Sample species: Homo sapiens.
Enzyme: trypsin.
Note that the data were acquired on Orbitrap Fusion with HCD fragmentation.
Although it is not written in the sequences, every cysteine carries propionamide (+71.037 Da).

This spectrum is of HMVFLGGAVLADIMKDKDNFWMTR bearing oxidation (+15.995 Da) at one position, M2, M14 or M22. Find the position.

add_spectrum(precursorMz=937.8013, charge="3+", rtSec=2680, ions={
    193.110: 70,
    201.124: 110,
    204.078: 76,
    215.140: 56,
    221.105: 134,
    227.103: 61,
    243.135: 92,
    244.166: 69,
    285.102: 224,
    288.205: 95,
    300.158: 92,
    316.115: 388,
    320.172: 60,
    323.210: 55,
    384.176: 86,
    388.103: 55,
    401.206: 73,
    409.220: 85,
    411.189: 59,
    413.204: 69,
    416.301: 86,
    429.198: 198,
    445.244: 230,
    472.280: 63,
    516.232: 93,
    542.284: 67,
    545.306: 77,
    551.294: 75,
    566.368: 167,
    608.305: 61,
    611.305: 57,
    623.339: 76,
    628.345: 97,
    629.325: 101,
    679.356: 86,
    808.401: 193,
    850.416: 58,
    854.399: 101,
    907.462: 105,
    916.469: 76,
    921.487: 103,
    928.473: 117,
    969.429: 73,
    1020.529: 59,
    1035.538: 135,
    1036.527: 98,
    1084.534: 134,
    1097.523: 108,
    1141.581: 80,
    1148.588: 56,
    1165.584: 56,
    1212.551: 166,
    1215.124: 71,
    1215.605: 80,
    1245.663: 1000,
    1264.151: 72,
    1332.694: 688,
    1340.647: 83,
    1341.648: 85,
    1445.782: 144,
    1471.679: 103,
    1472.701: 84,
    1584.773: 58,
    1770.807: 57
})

The modification sits at M2, so the peptide is HM[Oxidation]VFLGGAVLADIMKDKDNFWMTR. Modification at M2 explains b2 at 285.102, b9 at 928.473 and y19^2+ at 1084.534; modification at M14 does not. Judged by b2 at 285.102, y19^2+ at 1084.534 and y9 at 1212.551, the fit is to M2 and not to M22.

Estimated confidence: 0.99
Assignments: {"b2-CH4SO": 221.105, "b2": 285.102, "b3-CH4SO": 320.172, "b3": 384.176, "y6": 854.399, "precursor-CH4SO^3+": 916.469, "b9": 928.473, "y7": 969.429, "b19^2+": 1036.527, "y19^2+": 1084.534, "y8": 1097.523, "y9": 1212.551, "y22^2+": 1264.151, "y10": 1340.647, "y10 isotope": 1341.648, "y11": 1471.679, "y12": 1584.773}